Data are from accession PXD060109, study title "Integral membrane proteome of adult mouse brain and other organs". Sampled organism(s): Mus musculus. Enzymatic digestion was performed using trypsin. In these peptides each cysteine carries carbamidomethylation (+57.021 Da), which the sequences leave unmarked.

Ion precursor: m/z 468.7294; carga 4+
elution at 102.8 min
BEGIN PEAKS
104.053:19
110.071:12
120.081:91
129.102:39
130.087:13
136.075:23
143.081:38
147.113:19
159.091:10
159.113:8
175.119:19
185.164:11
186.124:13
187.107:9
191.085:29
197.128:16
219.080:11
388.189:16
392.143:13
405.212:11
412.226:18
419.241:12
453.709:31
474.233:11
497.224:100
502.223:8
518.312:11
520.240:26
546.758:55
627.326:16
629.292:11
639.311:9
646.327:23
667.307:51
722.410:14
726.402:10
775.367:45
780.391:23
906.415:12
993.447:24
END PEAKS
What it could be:
1) KFEDFLVSMENNRDK (confidence 99%)
Modified residues: none; Elemental formula: C81H126N22O27S; Error: +0.1 ppm; From protein: Spectrin beta chain, erythrocytic (Sptb, P15508); Protein positions: 1201-1215; Measured neutral mass: 1870.888 Da
Peak assignments: [(147.113, "y1"), (646.327, "y5"), (775.367, "y6"), (388.189, "y6(2+)"), (906.415, "y7"), (453.709, "y7(2+)"), (993.447, "y8"), (497.224, "y8(2+)"), (546.758, "y9(2+)"), (405.212, "b3"), (520.240, "b4"), (667.307, "b5"), (780.391, "b6"), (129.102, "y1-H2O"), (130.087, "y1-NH3"), (639.311, "a5"), (159.113, "internal VS-CO"), (187.107, "internal VS"), (191.085, "internal SM-CO"), (219.080, "internal SM"), (392.143, "internal FED"), (104.053, "imm. M"), (120.081, "imm. F")]